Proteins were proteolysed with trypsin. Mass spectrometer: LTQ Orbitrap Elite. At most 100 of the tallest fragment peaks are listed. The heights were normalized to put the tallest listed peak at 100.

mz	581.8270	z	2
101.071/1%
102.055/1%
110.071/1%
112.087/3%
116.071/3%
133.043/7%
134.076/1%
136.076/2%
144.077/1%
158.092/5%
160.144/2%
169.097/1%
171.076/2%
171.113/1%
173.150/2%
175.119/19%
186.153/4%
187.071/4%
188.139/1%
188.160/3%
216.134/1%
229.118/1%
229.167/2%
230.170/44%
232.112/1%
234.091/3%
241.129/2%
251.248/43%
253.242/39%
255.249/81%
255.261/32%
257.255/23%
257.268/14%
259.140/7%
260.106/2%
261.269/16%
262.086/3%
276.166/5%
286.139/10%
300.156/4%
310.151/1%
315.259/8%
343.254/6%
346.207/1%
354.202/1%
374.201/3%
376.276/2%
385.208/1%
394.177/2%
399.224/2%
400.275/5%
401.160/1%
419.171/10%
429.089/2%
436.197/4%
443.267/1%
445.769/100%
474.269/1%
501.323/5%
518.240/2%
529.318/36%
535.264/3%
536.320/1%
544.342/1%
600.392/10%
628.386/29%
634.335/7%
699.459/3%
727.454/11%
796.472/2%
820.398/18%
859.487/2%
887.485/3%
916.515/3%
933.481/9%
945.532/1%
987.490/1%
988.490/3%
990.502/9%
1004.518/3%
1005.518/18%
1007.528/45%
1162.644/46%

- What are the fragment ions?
  102.055 -> imm. E; 112.087 -> imm. R-NH3; 133.043 -> imm. C(cam); 158.092 -> y1-NH3; 175.119 -> y1; 230.170 -> cleaved tag; 259.140 -> y2-NH3; 276.166 -> y2; 286.139 -> int(GEV); 315.259 -> a1; 343.254 -> b1; 385.208 -> int(GEVV); 400.275 -> b2; 419.171 -> y3-NH3; 436.197 -> y3; 501.323 -> a3; 518.240 -> y4-NH3; 529.318 -> b3; 535.264 -> y4; 600.392 -> a4; 628.386 -> b4; 634.335 -> y5; 699.459 -> a5; 727.454 -> b5; 820.398 -> y7; 859.487 -> a6; 887.485 -> b6; 1162.644 -> precursor

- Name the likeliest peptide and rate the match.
  1. [+229.1629]-LGEVVC[+57.0215]TR: confident, 99%

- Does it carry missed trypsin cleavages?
  None were missed.

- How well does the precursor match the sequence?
  The calculated m/z comes out at 581.8262, for an error of +1.3 ppm.

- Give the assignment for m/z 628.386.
  m/z 628.386 is assigned as b4, that is, the first 4 residues (LGEV), charge 1+.

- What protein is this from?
  Cellular retinoic acid-binding protein 1 (A0A3Q2CK43), residues 165 to 172.